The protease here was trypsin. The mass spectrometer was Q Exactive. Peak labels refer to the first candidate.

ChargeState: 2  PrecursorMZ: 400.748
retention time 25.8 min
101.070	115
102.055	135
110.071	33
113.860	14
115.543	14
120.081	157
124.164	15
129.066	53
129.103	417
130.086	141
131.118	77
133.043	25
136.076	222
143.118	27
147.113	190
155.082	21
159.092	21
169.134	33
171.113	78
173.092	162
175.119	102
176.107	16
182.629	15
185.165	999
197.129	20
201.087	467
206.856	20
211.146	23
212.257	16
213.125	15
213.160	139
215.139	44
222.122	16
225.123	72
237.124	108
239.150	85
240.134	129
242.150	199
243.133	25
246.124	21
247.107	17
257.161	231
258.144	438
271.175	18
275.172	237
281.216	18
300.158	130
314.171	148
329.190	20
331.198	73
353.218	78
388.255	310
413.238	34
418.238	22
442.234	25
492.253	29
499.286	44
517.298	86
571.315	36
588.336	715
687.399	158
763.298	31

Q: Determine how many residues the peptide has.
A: It has 7 residues.

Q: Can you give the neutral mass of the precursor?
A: M = (m/z − 1.00728) × 2 = 799.481 Da.

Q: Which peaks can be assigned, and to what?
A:
y1 147.113
y2 275.172
y3 388.255
y4 517.298
y5 588.336
y6 687.399
b2 213.160
b4 413.238
y1-H2O 129.103
y1-NH3 130.086
y2-H2O 257.161
y2-NH3 258.144
y4-H2O 499.286
a2 185.165
internal VA-CO 143.118
internal VA 171.113
internal AE-CO 173.092
internal AE 201.087
internal EL-CO 215.139
internal EL-H2O 225.123
internal LQ 242.150
internal EL 243.133
internal VAE 300.158
internal AEL 314.171
imm. Q 101.070
imm. E 102.055

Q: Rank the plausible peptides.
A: LVAELQK
Conf.: confident
Next best: none close

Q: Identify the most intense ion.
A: Peak at m/z 185.165, assigned a2: the first 2 residues (LV), charge 1+, minus CO.

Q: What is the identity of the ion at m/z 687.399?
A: The ion y6 gives the peak at m/z 687.399; it corresponds to the last 6 residues (VAELQK), charge 1+.

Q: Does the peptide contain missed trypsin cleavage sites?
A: Count: 0.

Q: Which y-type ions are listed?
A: y1, y2, y3, y4, y5 and y6.